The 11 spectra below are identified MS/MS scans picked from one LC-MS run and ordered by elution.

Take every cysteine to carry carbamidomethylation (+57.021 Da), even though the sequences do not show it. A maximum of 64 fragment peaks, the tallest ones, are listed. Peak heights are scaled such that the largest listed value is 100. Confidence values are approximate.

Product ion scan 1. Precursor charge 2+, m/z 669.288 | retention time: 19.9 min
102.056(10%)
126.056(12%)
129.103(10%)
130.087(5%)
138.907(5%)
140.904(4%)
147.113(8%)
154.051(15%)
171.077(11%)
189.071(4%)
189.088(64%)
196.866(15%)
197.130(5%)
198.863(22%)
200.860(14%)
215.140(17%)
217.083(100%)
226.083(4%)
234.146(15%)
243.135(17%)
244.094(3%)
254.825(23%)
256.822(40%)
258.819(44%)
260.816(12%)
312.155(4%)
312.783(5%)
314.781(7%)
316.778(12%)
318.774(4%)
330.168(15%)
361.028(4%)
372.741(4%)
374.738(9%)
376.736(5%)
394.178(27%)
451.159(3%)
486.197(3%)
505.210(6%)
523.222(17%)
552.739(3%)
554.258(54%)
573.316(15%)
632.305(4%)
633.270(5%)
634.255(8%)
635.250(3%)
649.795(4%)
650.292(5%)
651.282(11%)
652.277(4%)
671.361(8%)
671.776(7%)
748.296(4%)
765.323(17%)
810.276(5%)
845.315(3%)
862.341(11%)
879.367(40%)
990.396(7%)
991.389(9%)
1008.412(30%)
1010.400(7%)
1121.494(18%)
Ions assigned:
147.113	y1 +K
234.146	y2 +S
394.178	y3 +C
523.222	y4 +E
651.282	y5 +Q
765.323	y6 +N
879.367	y7 +N
1008.412	y8 +E
1121.494	y9 +L
217.083	b2 +SE
330.168	b3 +L
129.103	y1-H2O
130.087	y1-NH3
505.210	y4-H2O
633.270	y5-H2O
634.255	y5-NH3
748.296	y6-NH3
862.341	y7-NH3
990.396	y8-H2O
991.389	y8-NH3
552.739	y9-NH3^2
312.155	b3-H2O
189.088	a2
215.140	internal EL-CO
226.083	internal EN-H2O
243.135	internal EL
244.094	internal EN
486.197	internal ENNQ
102.056	imm(E)
Best match: SELENNQECSK
Reliability: 99%

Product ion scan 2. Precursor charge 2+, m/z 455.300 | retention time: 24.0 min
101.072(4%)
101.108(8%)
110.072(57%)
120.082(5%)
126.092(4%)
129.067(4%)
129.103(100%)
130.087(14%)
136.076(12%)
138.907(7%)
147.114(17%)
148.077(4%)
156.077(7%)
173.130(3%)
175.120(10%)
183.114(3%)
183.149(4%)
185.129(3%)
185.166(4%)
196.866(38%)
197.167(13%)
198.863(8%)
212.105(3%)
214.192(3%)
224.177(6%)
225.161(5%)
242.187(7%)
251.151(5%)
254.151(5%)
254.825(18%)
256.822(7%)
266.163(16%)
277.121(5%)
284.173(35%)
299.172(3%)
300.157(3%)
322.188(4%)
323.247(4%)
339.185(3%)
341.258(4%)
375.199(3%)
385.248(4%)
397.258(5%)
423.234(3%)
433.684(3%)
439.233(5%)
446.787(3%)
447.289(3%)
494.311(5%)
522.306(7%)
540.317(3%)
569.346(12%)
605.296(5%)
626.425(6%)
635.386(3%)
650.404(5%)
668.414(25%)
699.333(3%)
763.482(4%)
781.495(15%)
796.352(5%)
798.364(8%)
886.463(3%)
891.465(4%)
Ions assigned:
147.114	y1 +K
284.173	y2 +H
397.258	y3 +I
569.346	y5 +TA
668.414	y6 +V
781.495	y7 +L
242.187	b2 +KL
341.258	b3 +V
626.425	b6 +TAI
763.482	b7 +H
129.103	y1-H2O
130.087	y1-NH3
266.163	y2-H2O
650.404	y6-H2O
224.177	b2-H2O
225.161	b2-NH3
323.247	b3-H2O
101.108	a1
214.192	a2
446.787	prec-NH3^2
322.188	internal AIH
385.248	internal LVTA
423.234	internal TAIH
110.072	imm(H)
447.289	prec-NH3^2 M+1
Best match: KLVTAIHK
Reliability: 99%

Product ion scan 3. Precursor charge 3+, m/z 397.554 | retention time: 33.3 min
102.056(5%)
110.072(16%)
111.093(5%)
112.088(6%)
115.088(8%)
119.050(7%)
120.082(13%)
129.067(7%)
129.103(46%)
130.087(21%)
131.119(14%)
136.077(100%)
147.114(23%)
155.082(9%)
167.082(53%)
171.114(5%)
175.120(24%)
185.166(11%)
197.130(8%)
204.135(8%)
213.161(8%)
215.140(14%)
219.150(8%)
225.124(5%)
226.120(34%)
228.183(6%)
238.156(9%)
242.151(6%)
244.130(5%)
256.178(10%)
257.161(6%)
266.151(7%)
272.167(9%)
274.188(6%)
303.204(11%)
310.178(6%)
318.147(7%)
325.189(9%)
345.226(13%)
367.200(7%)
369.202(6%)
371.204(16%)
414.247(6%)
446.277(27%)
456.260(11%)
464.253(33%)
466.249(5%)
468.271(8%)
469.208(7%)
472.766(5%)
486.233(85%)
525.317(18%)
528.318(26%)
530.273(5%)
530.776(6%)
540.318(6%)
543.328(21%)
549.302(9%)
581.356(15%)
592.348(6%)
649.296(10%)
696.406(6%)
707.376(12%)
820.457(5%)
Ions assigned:
147.114	y1 +K
310.178	y2 +Y
367.200	y3 +G
464.253	y4 +P
592.348	y5 +K
707.376	y6 +D
820.457	y7 +I
242.151	b2 +LQ
129.103	y1-H2O
130.087	y1-NH3
466.249	y8-H2O^2
530.776	y9-NH3^2
225.124	b2-NH3
318.147	internal PGY
102.056	imm(E)
136.077	imm(Y)
Best match: LQEIDKPGYK
Reliability: 99%

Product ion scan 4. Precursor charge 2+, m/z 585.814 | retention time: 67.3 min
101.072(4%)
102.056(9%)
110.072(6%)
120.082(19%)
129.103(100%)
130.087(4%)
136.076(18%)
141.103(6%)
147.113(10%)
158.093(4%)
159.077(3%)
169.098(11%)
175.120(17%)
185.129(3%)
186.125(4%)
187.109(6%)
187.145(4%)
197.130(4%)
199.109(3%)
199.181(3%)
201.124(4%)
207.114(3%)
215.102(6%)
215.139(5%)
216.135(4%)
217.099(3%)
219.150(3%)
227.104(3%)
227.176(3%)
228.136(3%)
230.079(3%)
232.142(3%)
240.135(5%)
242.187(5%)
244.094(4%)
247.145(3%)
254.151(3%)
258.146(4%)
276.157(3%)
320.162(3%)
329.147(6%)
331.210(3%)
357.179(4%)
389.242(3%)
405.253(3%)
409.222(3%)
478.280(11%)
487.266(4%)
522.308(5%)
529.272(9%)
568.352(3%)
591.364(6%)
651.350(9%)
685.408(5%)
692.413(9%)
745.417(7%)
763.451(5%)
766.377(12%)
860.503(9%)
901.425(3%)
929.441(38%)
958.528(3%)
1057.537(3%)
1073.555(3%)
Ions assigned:
175.120	y1 +R
409.222	y3 +SF
522.308	y4 +I
651.350	y5 +E
766.377	y6 +D
929.441	y7 +Y
1057.537	y8 +K
529.272	y8^2
242.187	b2 +IK
405.253	b3 +Y
158.093	y1-NH3
102.056	imm(E)
120.082	imm(F)
136.076	imm(Y)
Best match: IKYDEISFR
Reliability: 99%
Another precursor seems to contribute: VDNVDQLIEK [z=2] - y1 147.113, b2 215.102, y2 276.157, b3 329.147, y3 389.242, y6 745.417, y8 958.528, y9 1073.555

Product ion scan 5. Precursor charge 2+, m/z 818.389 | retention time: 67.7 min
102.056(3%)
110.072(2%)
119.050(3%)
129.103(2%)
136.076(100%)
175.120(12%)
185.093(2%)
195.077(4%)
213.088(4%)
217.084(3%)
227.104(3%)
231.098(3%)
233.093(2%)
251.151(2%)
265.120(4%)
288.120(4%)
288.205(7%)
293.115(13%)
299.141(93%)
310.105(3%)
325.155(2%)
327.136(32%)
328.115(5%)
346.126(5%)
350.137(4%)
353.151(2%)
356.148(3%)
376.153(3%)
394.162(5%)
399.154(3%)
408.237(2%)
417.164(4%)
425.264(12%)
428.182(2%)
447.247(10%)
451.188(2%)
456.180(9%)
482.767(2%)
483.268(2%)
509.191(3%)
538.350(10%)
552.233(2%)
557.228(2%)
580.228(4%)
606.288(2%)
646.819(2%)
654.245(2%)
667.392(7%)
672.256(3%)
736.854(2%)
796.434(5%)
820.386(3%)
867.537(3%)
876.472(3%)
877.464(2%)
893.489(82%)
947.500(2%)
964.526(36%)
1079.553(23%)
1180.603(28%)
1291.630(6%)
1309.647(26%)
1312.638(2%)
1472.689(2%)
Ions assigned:
175.120	y1 +R
288.205	y2 +L
425.264	y3 +H
538.350	y4 +I
667.392	y5 +E
796.434	y6 +E
893.489	y7 +P
447.247	y7^2
964.526	y8 +A
482.767	y8^2
1079.553	y9 +D
1180.603	y10 +T
1309.647	y11 +E
736.854	y12^2 +Y
327.136	b2 +YY
456.180	b3 +E
557.228	b4 +T
672.256	b5 +D
408.237	y3-NH3
947.500	y8-NH3
1291.630	y11-H2O
646.819	y11-NH3^2
654.245	b5-H2O
299.141	a2
428.182	a3
213.088	internal ET-H2O
217.084	internal TD
227.104	internal PE
231.098	internal ET
251.151	internal IH
265.120	internal YE-CO
288.120	internal TDA
293.115	internal YE
328.115	internal ETD-H2O
346.126	internal ETD
356.148	internal PEE
376.153	internal YET-H2O
394.162	internal YET
417.164	internal ETDA
509.191	internal YETD
606.288	internal PEEIH
102.056	imm(E)
110.072	imm(H)
136.076	imm(Y)
483.268	y8^2 M+1
Best match: YYETDAPEEIHLR
Reliability: 99%

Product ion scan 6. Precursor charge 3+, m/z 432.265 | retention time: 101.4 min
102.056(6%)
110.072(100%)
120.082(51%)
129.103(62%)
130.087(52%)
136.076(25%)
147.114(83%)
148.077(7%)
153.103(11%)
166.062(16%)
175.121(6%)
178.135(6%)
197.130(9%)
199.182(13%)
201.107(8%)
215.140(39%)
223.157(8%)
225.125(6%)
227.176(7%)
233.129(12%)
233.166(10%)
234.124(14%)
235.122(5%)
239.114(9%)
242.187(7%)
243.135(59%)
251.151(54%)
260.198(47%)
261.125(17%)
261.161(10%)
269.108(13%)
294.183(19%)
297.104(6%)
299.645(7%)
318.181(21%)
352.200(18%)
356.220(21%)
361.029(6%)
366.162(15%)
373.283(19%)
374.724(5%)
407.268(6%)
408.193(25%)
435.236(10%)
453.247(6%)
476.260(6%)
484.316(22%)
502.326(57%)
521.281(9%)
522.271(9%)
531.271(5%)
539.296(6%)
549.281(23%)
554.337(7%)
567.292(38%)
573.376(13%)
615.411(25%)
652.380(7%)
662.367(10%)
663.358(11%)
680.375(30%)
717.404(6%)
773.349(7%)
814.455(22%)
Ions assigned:
147.114	y1 +K
260.198	y2 +L
373.283	y3 +L
502.326	y4 +E
615.411	y5 +I
251.151	b2 +LH
352.200	b3 +T
453.247	b4 +T
567.292	b5 +N
680.375	b6 +L
129.103	y1-H2O
130.087	y1-NH3
242.187	y2-H2O
484.316	y4-H2O
435.236	b4-H2O
549.281	b5-H2O
662.367	b6-H2O
223.157	a2
539.296	a5
652.380	a6
199.182	internal LI-CO
215.140	internal IE-CO
225.125	internal IE-H2O
227.176	internal LI
239.114	internal HT
243.135	internal IE
356.220	internal LIE
102.056	imm(E)
110.072	imm(H)
Best match: LHTTNLIELLK
Reliability: 99%
Another precursor seems to contribute: LPMHPYFIFK [z=3] - y2 294.183, y3 407.268, y4 554.337, y5 717.404, y6 814.455

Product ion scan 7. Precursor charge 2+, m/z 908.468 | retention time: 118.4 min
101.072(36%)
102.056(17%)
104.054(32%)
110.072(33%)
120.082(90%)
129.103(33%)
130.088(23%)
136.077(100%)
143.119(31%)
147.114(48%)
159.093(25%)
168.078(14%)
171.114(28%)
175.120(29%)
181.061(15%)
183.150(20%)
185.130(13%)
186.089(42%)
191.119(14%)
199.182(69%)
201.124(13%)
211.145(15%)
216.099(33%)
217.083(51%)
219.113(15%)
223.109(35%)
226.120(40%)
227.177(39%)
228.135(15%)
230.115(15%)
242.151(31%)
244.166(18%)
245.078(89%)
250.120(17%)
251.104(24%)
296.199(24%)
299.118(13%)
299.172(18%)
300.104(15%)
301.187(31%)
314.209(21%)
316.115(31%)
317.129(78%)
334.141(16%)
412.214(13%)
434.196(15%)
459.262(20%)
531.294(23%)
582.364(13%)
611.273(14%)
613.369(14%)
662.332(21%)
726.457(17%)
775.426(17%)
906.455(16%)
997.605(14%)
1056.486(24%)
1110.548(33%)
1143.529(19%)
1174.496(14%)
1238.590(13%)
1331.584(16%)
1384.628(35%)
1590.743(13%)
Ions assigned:
147.114	y1 +K
531.294	y5
662.332	y6 +M
775.426	y7 +L
906.455	y8 +M
1110.548	y10 +GF
227.177	b2 +II
314.209	b3 +S
129.103	y1-H2O
130.088	y1-NH3
201.124	y2-NH3
296.199	b3-H2O
459.262	b4-H2O
199.182	a2
101.072	imm(Q)
104.054	imm(M)
120.082	imm(F)
136.077	imm(Y)
Best match: IISYTQGFMLMNQAAK
Reliability: 99%

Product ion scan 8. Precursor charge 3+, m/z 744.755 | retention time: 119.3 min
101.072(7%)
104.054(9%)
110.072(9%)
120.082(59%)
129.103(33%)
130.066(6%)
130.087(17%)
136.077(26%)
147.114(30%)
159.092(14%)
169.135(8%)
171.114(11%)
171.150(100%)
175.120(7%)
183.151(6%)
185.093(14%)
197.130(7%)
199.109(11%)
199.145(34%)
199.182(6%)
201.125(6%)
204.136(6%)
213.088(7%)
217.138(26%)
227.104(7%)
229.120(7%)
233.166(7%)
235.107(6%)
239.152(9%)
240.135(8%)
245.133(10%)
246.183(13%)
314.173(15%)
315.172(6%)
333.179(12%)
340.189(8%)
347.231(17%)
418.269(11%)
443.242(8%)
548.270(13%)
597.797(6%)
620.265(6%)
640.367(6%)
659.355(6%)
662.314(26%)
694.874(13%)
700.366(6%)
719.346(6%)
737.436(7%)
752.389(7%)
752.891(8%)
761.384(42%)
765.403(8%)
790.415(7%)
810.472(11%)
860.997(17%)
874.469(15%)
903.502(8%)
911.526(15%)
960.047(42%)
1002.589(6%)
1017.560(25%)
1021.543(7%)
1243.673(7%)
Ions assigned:
147.114	y1 +K
246.183	y2 +V
347.231	y3 +T
418.269	y4 +A
810.472	y15^2
860.997	y16^2 +T
911.526	y17^2 +T
960.047	y18^2 +P
640.367	y18^3
1017.560	y19^2 +D
199.145	b2 +VV
314.173	b3 +D
129.103	y1-H2O
130.087	y1-NH3
201.125	y4-NH3^2
171.150	a2
171.114	internal PT-CO
185.093	internal DP-CO
199.109	internal PT
213.088	internal DP
235.107	internal YA
120.082	imm(F)
136.077	imm(Y)
Best match: VVDPTTFVRPIYAGNALATVK
Reliability: 99%
Another precursor seems to contribute: QKWPELLDSDFIVNSQGEK [z=3] - y3 333.179, b3 443.242, y5 548.270, y6 662.314, y7 761.384, y8 874.469, y9 1021.543

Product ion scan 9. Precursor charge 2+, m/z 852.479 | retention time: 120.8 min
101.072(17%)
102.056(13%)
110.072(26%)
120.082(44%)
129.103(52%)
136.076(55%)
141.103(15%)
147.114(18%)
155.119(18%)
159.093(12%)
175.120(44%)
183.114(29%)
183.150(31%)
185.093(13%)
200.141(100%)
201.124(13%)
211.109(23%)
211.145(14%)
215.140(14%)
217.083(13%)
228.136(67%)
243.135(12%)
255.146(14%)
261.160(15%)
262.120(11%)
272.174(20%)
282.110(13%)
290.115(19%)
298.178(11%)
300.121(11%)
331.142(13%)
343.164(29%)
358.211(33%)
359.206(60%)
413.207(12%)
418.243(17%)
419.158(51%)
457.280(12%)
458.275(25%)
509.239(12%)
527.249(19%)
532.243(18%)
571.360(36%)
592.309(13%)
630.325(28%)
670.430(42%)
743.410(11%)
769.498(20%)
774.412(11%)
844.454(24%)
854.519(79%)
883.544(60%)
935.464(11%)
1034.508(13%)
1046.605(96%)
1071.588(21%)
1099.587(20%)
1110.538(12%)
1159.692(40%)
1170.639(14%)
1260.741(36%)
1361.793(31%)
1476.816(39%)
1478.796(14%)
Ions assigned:
175.120	y1 +R
272.174	y2 +P
359.206	y3 +S
458.275	y4 +V
571.360	y5 +I
670.430	y6 +V
769.498	y7 +V
883.544	y8 +N
1046.605	y9 +Y
1159.692	y10 +L
1260.741	y11 +T
1361.793	y12 +T
1476.816	y13 +D
228.136	b2 +NL
343.164	b3 +D
255.146	y2-NH3
211.109	b2-NH3
527.249	b5-H2O
200.141	a2
185.093	internal SP
215.140	internal TL
217.083	internal DT
136.076	imm(Y)
Best match: NLDTTLYNVVIVSPR
Reliability: 90%

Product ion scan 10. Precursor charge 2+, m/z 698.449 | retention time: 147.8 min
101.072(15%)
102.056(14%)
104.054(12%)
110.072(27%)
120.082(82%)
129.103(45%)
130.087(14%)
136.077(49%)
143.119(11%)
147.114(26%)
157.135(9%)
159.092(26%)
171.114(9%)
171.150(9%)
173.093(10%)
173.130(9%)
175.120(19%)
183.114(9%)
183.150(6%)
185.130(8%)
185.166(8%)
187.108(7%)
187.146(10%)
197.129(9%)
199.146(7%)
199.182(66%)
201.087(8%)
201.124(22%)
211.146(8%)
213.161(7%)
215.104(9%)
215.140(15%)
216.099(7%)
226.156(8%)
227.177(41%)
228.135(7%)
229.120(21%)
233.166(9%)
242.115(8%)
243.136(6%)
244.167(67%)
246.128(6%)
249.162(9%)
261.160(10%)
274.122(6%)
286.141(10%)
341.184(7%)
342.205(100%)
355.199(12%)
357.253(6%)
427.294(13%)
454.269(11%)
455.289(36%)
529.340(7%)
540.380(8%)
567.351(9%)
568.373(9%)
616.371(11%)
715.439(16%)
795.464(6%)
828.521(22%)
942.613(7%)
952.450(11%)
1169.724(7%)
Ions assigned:
147.114	y1 +K
244.167	y2 +P
357.253	y3 +I
529.340	y5 +AT
616.371	y6 +S
715.439	y7 +V
828.521	y8 +L
1169.724	y11 +DLI
227.177	b2 +LL
342.205	b3 +D
455.289	b4 +L
568.373	b5 +I
129.103	y1-H2O
130.087	y1-NH3
226.156	y2-H2O
199.182	a2
427.294	a4
540.380	a5
Best match: LLDLILVSATIPK
Reliability: 99%

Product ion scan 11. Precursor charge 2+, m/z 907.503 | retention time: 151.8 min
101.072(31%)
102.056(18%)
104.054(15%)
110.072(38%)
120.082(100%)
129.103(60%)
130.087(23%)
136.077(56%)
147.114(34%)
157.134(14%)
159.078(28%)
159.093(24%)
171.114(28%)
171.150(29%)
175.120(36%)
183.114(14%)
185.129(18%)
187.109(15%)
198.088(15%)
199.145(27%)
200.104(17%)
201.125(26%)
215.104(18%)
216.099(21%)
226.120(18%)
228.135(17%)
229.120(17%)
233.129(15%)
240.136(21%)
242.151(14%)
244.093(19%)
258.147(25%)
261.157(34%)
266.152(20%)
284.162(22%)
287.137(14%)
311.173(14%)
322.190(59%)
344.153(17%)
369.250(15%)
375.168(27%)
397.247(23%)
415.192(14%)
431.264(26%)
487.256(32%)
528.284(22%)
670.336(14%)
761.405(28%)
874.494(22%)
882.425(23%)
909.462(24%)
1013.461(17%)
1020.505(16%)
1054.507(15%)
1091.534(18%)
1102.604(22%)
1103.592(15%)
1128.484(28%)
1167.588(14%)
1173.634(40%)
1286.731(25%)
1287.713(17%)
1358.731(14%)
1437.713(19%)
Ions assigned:
147.114	y1 +K
261.157	y2 +N
431.264	y4 +GI
761.405	y7 +CGL
874.494	y8 +I
1102.604	y10 +EV
1173.634	y11 +A
1286.731	y12 +L
171.114	b2 +LG
258.147	b3 +S
528.284	b6 +AQA
129.103	y1-H2O
130.087	y1-NH3
240.136	b3-H2O
311.173	b4-H2O
198.088	internal GSA-H2O
216.099	internal GSA
228.135	internal GLG
287.137	internal SAQ
101.072	imm(Q)
102.056	imm(E)
Best match: LGSAQALAEVICGLGINK
Reliability: 99%

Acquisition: Source species: Candida albicans. Sample conditions: material: isolated mitochondria; extract: FASP trypsin digest. Protease: trypsin. Spectra from LTQ Orbitrap Elite, fragmentation method HCD.